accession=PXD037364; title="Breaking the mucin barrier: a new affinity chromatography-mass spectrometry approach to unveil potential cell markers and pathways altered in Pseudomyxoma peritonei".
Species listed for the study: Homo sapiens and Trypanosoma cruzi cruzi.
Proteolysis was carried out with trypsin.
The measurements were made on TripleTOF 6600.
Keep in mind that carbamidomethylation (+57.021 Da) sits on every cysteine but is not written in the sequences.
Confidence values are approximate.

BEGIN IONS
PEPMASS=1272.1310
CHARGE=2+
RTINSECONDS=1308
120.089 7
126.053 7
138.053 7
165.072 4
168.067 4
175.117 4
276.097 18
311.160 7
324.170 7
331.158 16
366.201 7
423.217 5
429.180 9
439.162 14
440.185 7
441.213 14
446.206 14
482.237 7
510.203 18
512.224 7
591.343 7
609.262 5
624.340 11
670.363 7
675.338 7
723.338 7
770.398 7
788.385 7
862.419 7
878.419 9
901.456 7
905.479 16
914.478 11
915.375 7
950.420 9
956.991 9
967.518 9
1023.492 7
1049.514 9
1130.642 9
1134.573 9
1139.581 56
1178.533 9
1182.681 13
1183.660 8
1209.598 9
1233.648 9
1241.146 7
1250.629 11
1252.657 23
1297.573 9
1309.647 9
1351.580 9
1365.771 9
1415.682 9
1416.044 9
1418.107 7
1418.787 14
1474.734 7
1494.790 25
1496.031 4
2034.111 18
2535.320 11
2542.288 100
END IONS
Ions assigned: 591.343: y5, 914.478: y8, 1139.581: y10, 1252.657: y11, 1365.771: y12, 1494.790: y13, 1134.573: y20^2+, 276.097: b2, 439.162: b3, 510.203: b4, 950.420: b8, 1178.533: b10
Candidate peptides:
  M(ox)QYAPNTQVEILPQGHESPIFK [0.90]
Mods: oxidation on M1
Molecular formula: C114H175N29O35S
Backbone bonds with an ion: 10 of 21
Organism: Homo sapiens
Stretches of unproven order: M1-Q2, P5-Q8, P13-Q14, G15-E17, S18-K22